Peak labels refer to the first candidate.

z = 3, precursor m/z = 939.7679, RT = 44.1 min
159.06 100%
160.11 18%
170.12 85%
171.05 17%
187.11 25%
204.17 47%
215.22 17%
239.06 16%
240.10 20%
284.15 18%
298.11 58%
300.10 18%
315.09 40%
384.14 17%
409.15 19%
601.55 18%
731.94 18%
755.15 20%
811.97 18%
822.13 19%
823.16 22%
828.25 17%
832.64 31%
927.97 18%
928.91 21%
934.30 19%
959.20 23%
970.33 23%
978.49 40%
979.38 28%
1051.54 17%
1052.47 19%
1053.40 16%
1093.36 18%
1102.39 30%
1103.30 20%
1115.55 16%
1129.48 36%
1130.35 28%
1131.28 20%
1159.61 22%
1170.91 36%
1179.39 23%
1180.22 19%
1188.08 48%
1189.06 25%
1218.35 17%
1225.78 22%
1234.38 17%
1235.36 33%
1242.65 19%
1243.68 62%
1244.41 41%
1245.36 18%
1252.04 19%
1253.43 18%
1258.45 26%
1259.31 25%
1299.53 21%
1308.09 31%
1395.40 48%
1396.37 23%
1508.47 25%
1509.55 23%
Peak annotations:
- y6, 822.13
- y7 +H, 959.20
- y9 +GL, 1129.48
- y10 +E, 1258.45
- y11 +H, 1395.40
- y12 +L, 1508.47
- y12++, 755.15
- y15++ +C[+57.0215]SV, 927.97
- y16++ +T, 978.49
- y17++ +F, 1052.47
- y18++ +T, 1102.39
- y19++ +N, 1159.61
- y20++ +G, 1188.08
- y21++ +Q, 1252.04
- b2 +WQ, 315.09
- Imm-W, 159.06
- y9 isotope, 1130.35
- y10 isotope, 1259.31
- y11 isotope, 1396.37
- y12 isotope, 1509.55
Candidate sequences:
#1 WQQGNTFTC[+57.0215]SVLHEGLHNHH[+57.0215]TEK: 25%
#2 WQQGNTFTC[+57.0215]SVLHEGLHNH[+57.0215]HTEK: 20%
#3 WQQGNTFTC[+57.0215]SVLHEGLHNHHTEK[+57.0215]: 15%
#4 WQQGNTFTC[+57.0215]SVLHEGLHNHHTE[+57.0215]K: 10%
#5 anything else: 30%

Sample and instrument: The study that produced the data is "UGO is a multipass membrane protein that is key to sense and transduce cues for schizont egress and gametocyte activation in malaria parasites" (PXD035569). The specimen is from Plasmodium berghei ANKA. Recorded for this sample: strain: ANKA; material: purified gametocytes; extract: co-immunoprecipitation, on-bead trypsin digest. Protease used: trypsin. Acquisition instrument: Orbitrap Fusion Lumos. Fragment tolerance: 0.5 m/z.